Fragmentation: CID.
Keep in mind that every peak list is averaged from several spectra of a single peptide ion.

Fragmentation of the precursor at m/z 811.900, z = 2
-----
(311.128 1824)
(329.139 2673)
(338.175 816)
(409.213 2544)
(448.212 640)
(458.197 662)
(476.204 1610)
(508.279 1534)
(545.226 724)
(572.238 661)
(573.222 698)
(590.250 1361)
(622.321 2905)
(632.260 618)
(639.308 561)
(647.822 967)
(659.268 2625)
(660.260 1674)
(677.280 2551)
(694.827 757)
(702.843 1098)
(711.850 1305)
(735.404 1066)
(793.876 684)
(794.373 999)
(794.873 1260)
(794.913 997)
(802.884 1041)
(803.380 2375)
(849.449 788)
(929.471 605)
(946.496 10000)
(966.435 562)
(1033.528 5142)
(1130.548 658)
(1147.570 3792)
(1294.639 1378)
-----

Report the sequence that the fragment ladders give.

The neutral mass of the precursor (m/z 811.900, 2+) is 1621.785 Da.

y series (read from the C-terminus; start 19.018, water plus a proton):
y2 338.175: +319.157 = a gap that may be R + Y (this step gives no order)
y3 409.213: +71.038 = A
y4 508.279: +99.066 = V
y5 622.321: +114.042 = N
y6 735.404: +113.083 = L/I
y7 849.449: +114.045 = N
y8 946.496: +97.047 = P
y9 1033.528: +87.032 = S
y10 1147.570: +114.042 = N
y11 1294.639: +147.069 = F
Subtracting the last y ion from MH+: 328.15 = an unread stretch

b ladder, starting at 1.007 for a proton, read from the N-terminus:
b? 329.139: +328.132 = an unread stretch
b? 476.204: +147.065 = F
b? 590.250: +114.046 = N
b? 677.280: +87.030 = S

So far the sequence reads (328.132 Da)FNSPNLNVA(319.157 Da), with masses in place of the unread parts. I and L are not distinguished.

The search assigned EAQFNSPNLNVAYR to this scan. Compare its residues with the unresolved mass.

EAQ weighs 328.138, for the gap of 328.132.
YR weighs 319.164, for the gap of 319.157.
The whole peptide comes to 1621.785 Da, against 1621.785 measured.

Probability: 99%
Assigned peaks: 311.128 -> b3-18; 329.139 -> b3; 338.175 -> y2; 409.213 -> y3; 448.212 -> a4; 458.197 -> b4-18; 476.204 -> b4; 508.279 -> y4; 572.238 -> b5-18; 573.222 -> b5-17; 590.250 -> b5; 622.321 -> y5; 639.308 -> y11-17(2+); 647.822 -> y11(2+); 659.268 -> b6-18; 660.260 -> b6-18 13C; 677.280 -> b6; 702.843 -> y12-18(2+); 711.850 -> y12(2+); 735.404 -> y6; 802.884 -> precursor-18(2+); 803.380 -> precursor-17(2+); 849.449 -> y7; 929.471 -> y8-17; 946.496 -> y8; 1033.528 -> y9; 1130.548 -> y10-17; 1147.570 -> y10; 1294.639 -> y11